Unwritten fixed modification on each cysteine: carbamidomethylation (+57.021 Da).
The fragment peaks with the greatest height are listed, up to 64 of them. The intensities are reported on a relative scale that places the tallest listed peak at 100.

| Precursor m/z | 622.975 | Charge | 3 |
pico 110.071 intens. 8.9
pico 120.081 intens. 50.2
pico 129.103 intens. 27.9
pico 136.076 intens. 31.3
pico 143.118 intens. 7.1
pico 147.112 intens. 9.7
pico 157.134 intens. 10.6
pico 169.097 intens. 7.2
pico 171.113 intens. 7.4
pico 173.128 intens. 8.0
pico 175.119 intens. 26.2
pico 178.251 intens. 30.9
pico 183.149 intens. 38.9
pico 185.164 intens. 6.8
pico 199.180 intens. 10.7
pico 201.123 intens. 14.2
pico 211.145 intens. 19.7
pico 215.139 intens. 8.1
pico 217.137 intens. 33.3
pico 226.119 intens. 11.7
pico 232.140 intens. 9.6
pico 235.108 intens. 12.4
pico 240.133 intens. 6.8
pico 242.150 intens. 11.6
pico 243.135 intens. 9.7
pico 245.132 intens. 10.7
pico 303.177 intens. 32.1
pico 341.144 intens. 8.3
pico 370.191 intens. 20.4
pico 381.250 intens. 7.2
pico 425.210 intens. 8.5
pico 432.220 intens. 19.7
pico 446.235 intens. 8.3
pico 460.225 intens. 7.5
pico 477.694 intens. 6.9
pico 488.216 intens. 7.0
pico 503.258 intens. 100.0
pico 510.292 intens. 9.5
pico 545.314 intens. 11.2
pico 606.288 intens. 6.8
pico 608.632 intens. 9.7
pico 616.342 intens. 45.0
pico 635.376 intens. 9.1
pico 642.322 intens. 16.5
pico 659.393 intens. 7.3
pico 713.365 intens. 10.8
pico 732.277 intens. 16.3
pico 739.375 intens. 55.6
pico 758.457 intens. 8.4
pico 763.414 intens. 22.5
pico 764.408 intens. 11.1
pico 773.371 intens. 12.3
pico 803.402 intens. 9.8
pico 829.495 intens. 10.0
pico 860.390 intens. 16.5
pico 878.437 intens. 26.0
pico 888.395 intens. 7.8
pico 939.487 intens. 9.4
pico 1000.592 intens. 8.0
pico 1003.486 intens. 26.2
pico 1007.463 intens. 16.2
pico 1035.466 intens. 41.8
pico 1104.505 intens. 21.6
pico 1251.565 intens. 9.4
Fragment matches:
| m/z | ion |
|---|---|
| 175.119 | y1 |
| 303.177 | y2 |
| 432.220 | y3 |
| 503.258 | y4 |
| 616.342 | y5 |
| 763.414 | y6 |
| 878.437 | y7 |
| 245.132 | b2 |
| 713.365 | b6 |
| 1104.505 | b9 |
| 1251.565 | b10 |
| 217.137 | a2 |
| 341.144 | PQD internal |
| 488.216 | PQDF internal |
| 120.081 | Imm-F |
Proposed peptide: MLKPQDFEDFIAEQR [0.99]
Elemental formula: C83H127N21O26S
Theoretical neutral mass: 1865.8982 Da
Backbone bonds with an ion: 9 of 14
Neutral mass: 1865.903 Da

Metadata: Taxonomy: Moorella thermoacetica ATCC 39073. The proteins underwent trypsin digestion. The spectra come from Orbitrap Fusion Lumos, and fragmentation was by HCD.